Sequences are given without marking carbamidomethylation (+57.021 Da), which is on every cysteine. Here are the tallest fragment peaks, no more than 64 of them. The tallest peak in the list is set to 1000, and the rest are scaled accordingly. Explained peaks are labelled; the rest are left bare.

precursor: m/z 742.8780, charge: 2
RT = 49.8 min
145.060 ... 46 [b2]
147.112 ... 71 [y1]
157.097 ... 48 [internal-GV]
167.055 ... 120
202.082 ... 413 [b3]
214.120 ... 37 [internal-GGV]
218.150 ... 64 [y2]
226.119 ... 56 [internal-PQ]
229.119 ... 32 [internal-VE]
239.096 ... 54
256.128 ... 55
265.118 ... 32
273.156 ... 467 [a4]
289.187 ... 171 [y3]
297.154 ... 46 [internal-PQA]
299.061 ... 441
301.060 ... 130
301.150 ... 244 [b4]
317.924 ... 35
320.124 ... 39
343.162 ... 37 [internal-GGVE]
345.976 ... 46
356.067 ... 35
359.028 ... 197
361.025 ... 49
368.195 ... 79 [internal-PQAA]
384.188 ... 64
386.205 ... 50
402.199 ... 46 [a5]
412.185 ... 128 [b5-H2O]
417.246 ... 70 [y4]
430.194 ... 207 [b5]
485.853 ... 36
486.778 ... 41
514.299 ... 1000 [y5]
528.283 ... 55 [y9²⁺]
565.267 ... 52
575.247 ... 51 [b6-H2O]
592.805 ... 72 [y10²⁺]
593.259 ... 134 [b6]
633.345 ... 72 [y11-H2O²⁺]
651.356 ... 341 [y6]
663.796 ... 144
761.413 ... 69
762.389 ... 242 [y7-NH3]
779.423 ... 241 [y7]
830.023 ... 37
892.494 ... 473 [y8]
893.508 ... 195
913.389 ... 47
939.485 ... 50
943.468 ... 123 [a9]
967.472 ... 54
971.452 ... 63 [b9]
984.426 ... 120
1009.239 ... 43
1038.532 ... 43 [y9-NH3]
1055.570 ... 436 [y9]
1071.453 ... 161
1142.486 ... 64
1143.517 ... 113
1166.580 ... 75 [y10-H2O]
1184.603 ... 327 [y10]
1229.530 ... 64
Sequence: SGGVEYIQHPQAAK (0.99)
Molecular formula: C65H101N19O21
Monoisotopic mass: 1483.7419 Da
Mass error: -0.3 ppm
Taxon: Bdellovibrio bacteriovorus

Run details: Sample conditions: organism: Bdellovibrio bacteriovorus; material: cells; extract: whole cell extract; method: Q Exactive, HCD, 120 min gradient. The peptides result from digestion with trypsin. The technique used to fragment the peptides was HCD.